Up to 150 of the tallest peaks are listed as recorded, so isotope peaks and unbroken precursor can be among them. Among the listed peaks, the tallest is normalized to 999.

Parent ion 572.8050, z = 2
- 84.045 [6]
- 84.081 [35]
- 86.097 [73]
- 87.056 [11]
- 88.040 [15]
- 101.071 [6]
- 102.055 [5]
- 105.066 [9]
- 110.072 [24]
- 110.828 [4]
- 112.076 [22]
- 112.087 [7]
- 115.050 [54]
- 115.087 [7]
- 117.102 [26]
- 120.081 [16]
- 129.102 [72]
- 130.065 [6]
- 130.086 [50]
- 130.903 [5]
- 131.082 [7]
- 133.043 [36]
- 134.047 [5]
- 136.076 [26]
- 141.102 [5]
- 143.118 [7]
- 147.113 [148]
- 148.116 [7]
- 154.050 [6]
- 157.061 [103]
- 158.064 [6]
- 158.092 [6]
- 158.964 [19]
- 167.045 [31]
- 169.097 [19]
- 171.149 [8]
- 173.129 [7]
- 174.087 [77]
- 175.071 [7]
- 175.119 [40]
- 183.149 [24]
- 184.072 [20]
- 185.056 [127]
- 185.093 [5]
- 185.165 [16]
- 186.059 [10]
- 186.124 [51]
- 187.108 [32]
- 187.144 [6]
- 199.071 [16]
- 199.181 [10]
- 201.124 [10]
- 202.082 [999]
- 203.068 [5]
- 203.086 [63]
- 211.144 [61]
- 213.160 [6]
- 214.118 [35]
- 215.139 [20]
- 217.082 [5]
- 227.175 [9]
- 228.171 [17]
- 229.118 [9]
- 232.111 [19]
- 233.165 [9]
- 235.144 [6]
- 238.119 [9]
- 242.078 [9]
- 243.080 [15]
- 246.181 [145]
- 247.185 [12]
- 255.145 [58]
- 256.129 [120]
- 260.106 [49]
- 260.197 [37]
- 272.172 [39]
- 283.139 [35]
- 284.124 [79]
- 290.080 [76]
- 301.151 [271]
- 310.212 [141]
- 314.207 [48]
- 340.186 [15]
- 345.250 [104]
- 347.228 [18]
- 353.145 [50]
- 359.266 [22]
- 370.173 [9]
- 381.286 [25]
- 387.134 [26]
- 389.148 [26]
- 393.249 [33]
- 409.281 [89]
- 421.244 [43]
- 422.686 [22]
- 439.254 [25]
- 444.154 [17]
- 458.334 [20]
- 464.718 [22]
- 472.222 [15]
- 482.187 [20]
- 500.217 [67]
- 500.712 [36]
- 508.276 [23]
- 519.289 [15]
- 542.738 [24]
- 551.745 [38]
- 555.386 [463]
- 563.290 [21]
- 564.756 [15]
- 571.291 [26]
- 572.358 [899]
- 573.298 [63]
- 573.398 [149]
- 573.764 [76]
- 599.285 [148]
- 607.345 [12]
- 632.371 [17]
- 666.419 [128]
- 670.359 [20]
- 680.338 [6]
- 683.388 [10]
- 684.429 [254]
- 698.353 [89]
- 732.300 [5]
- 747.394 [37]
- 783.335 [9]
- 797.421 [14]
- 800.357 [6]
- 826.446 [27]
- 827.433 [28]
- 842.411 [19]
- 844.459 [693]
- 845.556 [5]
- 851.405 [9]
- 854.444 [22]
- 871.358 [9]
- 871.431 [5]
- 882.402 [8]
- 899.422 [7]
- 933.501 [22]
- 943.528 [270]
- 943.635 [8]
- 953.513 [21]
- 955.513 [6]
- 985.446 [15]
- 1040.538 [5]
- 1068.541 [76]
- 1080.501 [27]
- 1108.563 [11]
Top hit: SIHDAIM[+31.9898]VVK
Certainty: about even, 40%
Peak identities: 147.11 y1; 246.18 y2; 345.25 y3; 508.28 y4; 201.12 b2; 800.36 b7; 899.42 b8; 129.10 y1-H2O; 130.09 y1-NH3; 228.17 y2-H2O; 1040.54 y9-NH3; 173.13 a2; 871.43 a8; 84.08 immonium K-NH3; 86.10 immonium L/I; 88.04 immonium D; 110.07 immonium H; 148.12 y1 iso1; 247.19 y2 iso1

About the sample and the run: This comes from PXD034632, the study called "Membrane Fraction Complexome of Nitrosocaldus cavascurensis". The sample derives from Candidatus Nitrosocaldus cavascurensis. Sample conditions: material: cell membrane fraction; medium: freshwater medium with 1 mM ammonium chloride and 1 mM pyruvate; setting: bioreactor batch culture at 68 °C, pH 7.0; extract: n-dodecyl-beta-D-maltoside solubilized membrane proteins, blue-native PAGE gel bands. Cleaved with trypsin. Analysis was carried out on Q Exactive HF. The software merged each recognised isotope cluster into one peak at charge 1.